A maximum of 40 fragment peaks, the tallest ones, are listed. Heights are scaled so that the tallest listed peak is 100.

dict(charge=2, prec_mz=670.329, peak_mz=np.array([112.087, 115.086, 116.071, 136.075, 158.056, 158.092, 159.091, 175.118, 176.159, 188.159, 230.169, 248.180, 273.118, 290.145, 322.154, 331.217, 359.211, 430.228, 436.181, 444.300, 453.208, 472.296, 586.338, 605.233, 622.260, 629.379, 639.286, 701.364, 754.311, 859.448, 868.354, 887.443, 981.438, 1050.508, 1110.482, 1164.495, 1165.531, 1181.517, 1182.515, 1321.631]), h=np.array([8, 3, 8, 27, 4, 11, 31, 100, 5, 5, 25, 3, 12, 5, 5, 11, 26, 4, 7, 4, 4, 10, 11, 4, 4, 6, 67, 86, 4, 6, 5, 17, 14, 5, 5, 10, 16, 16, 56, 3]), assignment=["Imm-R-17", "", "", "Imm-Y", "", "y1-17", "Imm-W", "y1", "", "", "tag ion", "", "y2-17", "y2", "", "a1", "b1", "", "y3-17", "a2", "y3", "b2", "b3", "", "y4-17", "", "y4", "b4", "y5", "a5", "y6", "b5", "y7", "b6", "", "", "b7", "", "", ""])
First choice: (tmt)-ELNDWYDR
Estimated confidence: 0.99
PTMs: a TMT 6/10/11-plex tag on the N-terminus; Formula: C57[13C]4H87N14[15N]O19; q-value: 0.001; Protein match: Clathrin light chain (NEMVEDRAFT_v1g175828, A7SZR4); Residues: 120-127; Organism: Nematostella vectensis; Order not fixed by the main ion series: none

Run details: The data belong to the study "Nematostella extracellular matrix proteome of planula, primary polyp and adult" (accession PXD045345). This one is from Nematostella vectensis. Sample conditions: material: decellularized mesoglea (extracellular matrix). The peptides result from digestion with trypsin. Run on Q Exactive.